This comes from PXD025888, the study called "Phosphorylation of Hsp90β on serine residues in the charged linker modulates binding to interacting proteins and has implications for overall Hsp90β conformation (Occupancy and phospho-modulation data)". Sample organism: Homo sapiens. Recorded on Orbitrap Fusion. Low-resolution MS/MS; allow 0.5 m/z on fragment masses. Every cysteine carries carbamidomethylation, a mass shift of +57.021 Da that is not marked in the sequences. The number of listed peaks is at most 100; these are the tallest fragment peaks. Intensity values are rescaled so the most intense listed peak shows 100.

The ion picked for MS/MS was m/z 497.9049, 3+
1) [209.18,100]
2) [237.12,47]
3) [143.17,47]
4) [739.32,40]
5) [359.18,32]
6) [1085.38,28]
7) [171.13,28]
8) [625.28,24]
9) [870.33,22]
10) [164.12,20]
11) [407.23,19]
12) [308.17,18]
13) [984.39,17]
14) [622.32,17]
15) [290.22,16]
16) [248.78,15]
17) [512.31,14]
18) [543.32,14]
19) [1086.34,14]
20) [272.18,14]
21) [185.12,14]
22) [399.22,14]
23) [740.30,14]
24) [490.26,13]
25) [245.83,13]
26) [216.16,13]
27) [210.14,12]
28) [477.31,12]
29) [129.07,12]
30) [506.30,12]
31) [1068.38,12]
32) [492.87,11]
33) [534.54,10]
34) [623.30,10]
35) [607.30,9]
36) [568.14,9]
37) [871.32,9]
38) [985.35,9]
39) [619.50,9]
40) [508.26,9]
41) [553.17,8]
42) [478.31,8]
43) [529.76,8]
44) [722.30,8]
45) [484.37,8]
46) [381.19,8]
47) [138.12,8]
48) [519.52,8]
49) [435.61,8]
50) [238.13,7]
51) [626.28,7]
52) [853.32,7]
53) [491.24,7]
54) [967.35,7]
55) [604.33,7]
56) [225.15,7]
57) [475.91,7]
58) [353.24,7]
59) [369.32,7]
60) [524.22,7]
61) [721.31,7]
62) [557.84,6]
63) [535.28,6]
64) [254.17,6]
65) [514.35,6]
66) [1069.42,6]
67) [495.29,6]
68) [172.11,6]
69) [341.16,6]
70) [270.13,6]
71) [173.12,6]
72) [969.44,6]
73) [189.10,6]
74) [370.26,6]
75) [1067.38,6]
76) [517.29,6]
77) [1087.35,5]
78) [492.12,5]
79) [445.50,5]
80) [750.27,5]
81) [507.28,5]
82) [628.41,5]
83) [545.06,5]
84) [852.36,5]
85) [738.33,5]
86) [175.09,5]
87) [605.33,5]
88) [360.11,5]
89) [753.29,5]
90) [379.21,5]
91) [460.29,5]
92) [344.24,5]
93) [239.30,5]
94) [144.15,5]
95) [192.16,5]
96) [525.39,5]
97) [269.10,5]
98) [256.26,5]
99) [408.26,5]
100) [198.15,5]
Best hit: HVAVTNMNEHSSR[+10.0083] (99%)
PTMs: a heavy SILAC label on R13 | Molecular formula: C53[13C]6H96N18[15N]4O21S | Calculated mass: 1490.6924 Da | Intensity explained: 52% | Observed mass: 1490.693 Da | Stretches of unproven order: H1-V2
Peak identities:
185.12,y1
272.18,y2
359.18,y3
248.78,y4²⁺
625.28,y5
739.32,y6
870.33,y7
984.39,y8
492.87,y8²⁺
1085.38,y9
543.32,y9²⁺
628.41,y11²⁺
237.12,b2
308.17,b3
407.23,b4
508.26,b5
622.32,b6
753.29,b7
254.17,y2-H2O
341.16,y3-H2O
607.30,y5-H2O
721.31,y6-H2O
722.30,y6-NH3
852.36,y7-H2O
1068.38,y9-NH3
290.22,b3-H2O
604.33,b6-H2O
209.18,a2
360.11,y3 isotope
408.26,b4 isotope
626.28,y5 isotope
740.30,y6 isotope
871.32,y7 isotope
985.35,y8 isotope
1069.42,y9-NH3 isotope
1086.34,y9 isotope